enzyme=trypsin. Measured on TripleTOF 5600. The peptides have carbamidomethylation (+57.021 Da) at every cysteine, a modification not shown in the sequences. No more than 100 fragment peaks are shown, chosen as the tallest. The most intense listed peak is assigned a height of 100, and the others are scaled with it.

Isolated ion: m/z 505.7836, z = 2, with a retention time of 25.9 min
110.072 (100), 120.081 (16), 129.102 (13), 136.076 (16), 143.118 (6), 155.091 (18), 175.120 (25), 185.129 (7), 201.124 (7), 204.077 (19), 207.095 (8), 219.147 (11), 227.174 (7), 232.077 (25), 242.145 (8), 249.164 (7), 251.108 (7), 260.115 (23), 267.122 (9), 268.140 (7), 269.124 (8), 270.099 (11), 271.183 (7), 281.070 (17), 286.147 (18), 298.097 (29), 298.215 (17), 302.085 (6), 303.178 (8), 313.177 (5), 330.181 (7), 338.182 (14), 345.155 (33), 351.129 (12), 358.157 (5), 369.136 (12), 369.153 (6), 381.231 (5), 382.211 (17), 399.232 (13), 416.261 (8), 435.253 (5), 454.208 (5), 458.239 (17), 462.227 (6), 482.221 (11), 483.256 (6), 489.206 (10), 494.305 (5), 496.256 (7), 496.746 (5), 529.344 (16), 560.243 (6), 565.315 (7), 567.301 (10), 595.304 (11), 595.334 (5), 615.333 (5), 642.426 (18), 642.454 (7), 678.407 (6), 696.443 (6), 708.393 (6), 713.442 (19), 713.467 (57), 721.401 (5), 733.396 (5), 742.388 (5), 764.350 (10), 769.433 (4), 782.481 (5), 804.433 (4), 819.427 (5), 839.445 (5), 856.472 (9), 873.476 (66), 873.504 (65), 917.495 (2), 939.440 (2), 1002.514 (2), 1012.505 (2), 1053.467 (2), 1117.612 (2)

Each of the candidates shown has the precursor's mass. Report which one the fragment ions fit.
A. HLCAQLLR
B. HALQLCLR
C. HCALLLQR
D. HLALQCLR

Pick C, HCALLLQR. Tally of matched b and y ions: 4 for A, 2 for B, 12 for C and 2 for D.

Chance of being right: 99%
Identified fragments: imm H 110.072 | y1 175.120 | internal AL 185.129 | internal CA 232.077 | a2 270.099 | y2-NH3 286.147 | b2 298.097 | internal ALL 298.215 | y2 303.178 | b3-H2O 351.129 | b3 369.136 | y3-NH3 399.232 | y3 416.261 | b4 482.221 | y4 529.344 | b5 595.304 | y5 642.426 | y6-NH3 696.443 | b6 708.393 | y6 713.467 | b7-NH3 819.427 | y7-NH3 856.472 | y7 873.504